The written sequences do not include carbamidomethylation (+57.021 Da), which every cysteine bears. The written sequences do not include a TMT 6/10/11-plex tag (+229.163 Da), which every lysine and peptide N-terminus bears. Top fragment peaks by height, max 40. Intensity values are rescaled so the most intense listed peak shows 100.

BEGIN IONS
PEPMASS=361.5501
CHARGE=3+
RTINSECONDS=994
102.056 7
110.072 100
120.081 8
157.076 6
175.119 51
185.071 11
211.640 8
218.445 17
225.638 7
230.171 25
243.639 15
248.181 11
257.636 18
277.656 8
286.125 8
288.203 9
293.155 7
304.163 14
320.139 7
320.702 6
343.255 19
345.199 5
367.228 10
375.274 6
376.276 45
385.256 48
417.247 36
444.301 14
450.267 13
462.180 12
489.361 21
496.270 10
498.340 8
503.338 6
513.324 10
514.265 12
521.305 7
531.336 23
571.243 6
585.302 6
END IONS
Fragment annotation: 110.072 immonium H, 175.119 y1, 385.256 y3, 230.171 cleaved tag, 257.636 b2 2+, 450.267 b2-CH4SO, 514.265 b2, 288.203 y2, 498.340 y4, 521.305 b3-CH4SO, 293.155 b3 2+, 585.302 b3
Shortlist: {"M(ox)HAIPLR": "high"}
Chemical formula: C45[13C]4H84N13[15N]O11S
Precursor error: +1.4 ppm
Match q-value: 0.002
Observed mass: 1081.628 Da
Residues whose order the peaks leave open: M1-H2

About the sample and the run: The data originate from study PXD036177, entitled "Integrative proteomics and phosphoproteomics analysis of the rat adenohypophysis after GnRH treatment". Taxonomy: Rattus norvegicus. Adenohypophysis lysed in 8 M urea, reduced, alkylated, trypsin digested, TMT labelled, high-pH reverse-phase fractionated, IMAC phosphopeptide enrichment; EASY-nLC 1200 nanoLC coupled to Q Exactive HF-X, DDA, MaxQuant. Experimental condition: material: adenohypophysis; multiplexed conditions: negative control and GnRH (gonadorelin) treated. The enzyme used for digestion was trypsin. The experiment used HCD for fragmentation.